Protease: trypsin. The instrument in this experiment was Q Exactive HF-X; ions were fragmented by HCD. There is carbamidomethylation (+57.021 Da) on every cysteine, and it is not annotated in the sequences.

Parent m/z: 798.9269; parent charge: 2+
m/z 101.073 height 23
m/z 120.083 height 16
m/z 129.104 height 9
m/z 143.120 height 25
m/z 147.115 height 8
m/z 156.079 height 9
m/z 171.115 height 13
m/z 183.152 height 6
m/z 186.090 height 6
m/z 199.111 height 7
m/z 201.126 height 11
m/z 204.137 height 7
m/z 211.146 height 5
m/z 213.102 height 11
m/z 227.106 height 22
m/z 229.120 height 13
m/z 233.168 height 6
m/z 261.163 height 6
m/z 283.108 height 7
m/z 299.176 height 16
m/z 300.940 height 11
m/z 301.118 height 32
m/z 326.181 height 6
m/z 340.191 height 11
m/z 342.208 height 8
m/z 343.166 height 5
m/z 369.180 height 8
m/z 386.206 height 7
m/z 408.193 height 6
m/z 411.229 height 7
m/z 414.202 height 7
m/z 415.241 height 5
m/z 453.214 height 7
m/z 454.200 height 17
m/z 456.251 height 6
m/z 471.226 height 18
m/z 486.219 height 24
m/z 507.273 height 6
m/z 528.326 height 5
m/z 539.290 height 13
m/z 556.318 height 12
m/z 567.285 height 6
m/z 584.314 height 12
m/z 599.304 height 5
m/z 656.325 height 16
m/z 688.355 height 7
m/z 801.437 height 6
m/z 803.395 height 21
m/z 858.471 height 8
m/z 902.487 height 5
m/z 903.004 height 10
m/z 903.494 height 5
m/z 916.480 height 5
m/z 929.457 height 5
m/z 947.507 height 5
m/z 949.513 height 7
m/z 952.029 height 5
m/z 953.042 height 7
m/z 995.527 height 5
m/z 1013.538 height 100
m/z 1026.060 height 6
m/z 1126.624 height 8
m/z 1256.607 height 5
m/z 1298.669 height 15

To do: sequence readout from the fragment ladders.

The precursor's neutral mass is 1595.839 Da, given m/z 798.9269 and charge 2+.

y ions: C-terminus first, starting mass water plus a proton (19.018):
y1 156.079: +137.061 = H
y2 213.102: +57.023 = G
y4 486.219: +273.117 = a gap, perhaps C(+57.02) + L/I, or S + W
y5 599.304: +113.085 = L/I
y6 656.325: +57.021 = G
y7 803.395: +147.070 = F
y8 916.480: +113.085 = L/I
y9 1013.538: +97.058 = P
y10 1126.624: +113.086 = L/I
y12 1298.669: +172.045 = a gap, perhaps D + G
Intact peptide (MH+) less the final y ion: 298.18 = residues left unassigned

Here is the b series, read from the N-terminus and starting from a proton (1.007):
b2 171.115: +170.108 = a gap, perhaps A + V, or G + L/I
b3 299.176: +128.061 = Q
b5 471.226: +172.050 = a gap, perhaps D + G
b6 584.314: +113.088 = L/I

What the steps support is (170.108 Da)Q(172.050 Da)LPLFGL(273.117 Da)GH; they leave the rest open. L stands for leucine or isoleucine, which have the same mass.

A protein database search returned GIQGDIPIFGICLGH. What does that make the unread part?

- GI: calculated 170.106, observed 170.108
- GD: calculated 172.048, observed 172.050
- C[+57.0215]L: calculated 273.115, observed 273.117
Peptide mass: 1595.813 Da (calculated).

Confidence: 99%
Ions assigned: immonium Q 101.073 | immonium F 120.083 | a2 143.120 | y1 156.079 | b2 171.115 | IP-CO internal 183.152 | QG internal 186.090 | DI-CO internal 201.126 | IP internal 211.146 | y2 213.102 | DI internal 229.120 | IF-CO internal 233.168 | IF internal 261.163 | b3 299.176 | QGD internal 301.118 | IQGD internal 414.202 | PIFG internal 415.241 | b5-H2O 453.214 | b5-NH3 454.200 | b5 471.226 | y4 486.219 | y9^2 507.273 | PIFGI internal 528.326 | a6 556.318 | b6-NH3 567.285 | b6 584.314 | y5 599.304 | y6 656.325 | PIFGIC internal 688.355 | y7 803.395 | y8 916.480 | y9 1013.538 | y10 1126.624 | y12 1298.669